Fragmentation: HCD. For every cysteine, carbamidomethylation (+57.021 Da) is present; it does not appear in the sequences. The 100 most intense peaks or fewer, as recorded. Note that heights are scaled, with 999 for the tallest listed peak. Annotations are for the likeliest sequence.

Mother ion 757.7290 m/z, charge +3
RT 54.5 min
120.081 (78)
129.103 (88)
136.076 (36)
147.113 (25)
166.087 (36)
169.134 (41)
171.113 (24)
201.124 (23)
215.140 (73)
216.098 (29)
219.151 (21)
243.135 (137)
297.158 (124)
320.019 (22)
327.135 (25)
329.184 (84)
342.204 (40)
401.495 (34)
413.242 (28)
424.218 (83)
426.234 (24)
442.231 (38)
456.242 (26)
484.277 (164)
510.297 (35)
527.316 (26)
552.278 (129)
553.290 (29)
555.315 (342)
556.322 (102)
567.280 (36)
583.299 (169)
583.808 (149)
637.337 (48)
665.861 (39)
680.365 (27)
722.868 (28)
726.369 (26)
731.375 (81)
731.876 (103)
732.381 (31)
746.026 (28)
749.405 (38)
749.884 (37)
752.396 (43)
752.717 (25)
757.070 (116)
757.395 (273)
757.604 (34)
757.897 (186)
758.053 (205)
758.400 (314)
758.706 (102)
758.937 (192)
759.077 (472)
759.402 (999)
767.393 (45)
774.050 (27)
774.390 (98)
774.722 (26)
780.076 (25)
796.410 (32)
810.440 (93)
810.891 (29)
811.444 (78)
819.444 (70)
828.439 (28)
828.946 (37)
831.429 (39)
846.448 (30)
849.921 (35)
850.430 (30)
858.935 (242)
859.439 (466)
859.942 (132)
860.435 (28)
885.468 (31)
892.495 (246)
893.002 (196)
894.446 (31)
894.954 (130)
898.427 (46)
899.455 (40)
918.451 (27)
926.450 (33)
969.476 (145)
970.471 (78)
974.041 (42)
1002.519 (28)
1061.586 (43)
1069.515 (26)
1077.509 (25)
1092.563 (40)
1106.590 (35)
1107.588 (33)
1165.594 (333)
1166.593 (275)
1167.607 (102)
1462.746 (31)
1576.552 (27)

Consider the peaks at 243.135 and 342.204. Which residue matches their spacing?
Observed 99.069, residue mass 99.068, matched to valine (V).

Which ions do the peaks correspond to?
166.09: y1; 567.28: y5; 680.37: y6; 767.39: y7; 898.43: y8; 969.48: y9; 1165.59: y11; 583.30: y11(2+); 731.38: y14(2+); 858.94: y17(2+); 894.45: y18(2+); 243.14: b2; 342.20: b3; 413.24: b4; 484.28: b5; 555.32: b6; 810.44: b9; 1106.59: b12; 722.87: y14-NH3(2+); 215.14: a2; 297.16: internal PAQ; 424.22: internal PGTPA; 552.28: internal PGTPAQ; 120.08: imm(F); 556.32: b6 13C; 731.88: y14(2+) 13C; 732.38: y14(2+) 13C2; 811.44: b9 13C; 859.44: y17(2+) 13C; 859.94: y17(2+) 13C2; 970.47: y9 13C; 1107.59: b12 13C; 1166.59: y11 13C

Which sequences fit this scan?
LEVAAAPGTPAQPVAMSLSADKF, probability 0.99

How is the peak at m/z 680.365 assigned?
The peak at m/z 680.365 belongs to y6, i.e. the last 6 residues (LSADKF), charge 1+.

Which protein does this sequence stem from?
COMM domain-containing protein 4 (COMMD4, Q9H0A8), residues 159 to 181.

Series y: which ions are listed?
y1, y5, y6, y7, y8, y9, y11, y14, y17 and y18.

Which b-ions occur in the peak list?
b2, b3, b4, b5, b6, b9 and b12.